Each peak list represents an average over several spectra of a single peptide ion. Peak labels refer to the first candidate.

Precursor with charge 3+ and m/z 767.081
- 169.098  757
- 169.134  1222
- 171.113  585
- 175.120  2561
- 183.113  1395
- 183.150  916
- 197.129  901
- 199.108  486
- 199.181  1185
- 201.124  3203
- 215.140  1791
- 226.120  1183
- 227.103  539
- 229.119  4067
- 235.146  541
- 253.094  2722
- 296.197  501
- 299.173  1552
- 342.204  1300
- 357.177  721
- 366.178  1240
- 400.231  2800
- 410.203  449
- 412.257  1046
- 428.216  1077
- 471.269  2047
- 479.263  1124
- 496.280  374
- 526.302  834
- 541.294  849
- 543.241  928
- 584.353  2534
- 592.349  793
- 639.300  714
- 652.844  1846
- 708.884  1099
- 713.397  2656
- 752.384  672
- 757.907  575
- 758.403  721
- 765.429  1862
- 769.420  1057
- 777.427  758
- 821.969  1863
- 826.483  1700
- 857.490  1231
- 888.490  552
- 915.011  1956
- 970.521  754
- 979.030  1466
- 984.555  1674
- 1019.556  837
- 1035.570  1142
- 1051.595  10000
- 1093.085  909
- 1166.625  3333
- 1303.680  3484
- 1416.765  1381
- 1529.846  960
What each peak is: 175.120 -> y1; 400.231 -> y3; 471.269 -> y4; 584.353 -> y5; 713.397 -> y6; 826.483 -> y7; 1051.595 -> y9; 526.302 -> y9^2; 1166.625 -> y10; 1303.680 -> y11; 1416.765 -> y12; 708.884 -> y12^2; 1529.846 -> y13; 765.429 -> y13^2; 821.969 -> y14^2; 857.490 -> y15^2; 229.119 -> b2; 342.204 -> b3; 970.521 -> y17-H2O^2; 639.300 -> b6-H2O; 752.384 -> b7-H2O; 201.124 -> a2; 169.098 -> int AP; 226.120 -> int PQ; 253.094 -> int HD; 366.178 -> int IHD; 479.263 -> int LIHD
Interpretation: LDLEN[Deamidated]AILIHDPQLELAPQR (confidence 99%)
Calculated monoisotopic mass: 2298.2220 Da
Explained intensity: 65%
Bonds covered: 15 of 19
Protein's organism: Escherichia coli
Residues whose order the peaks leave open: L1-D2, E4-N5, P12-Q13, P18-Q19

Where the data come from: The analysed material came from Escherichia coli. These are HCD spectra.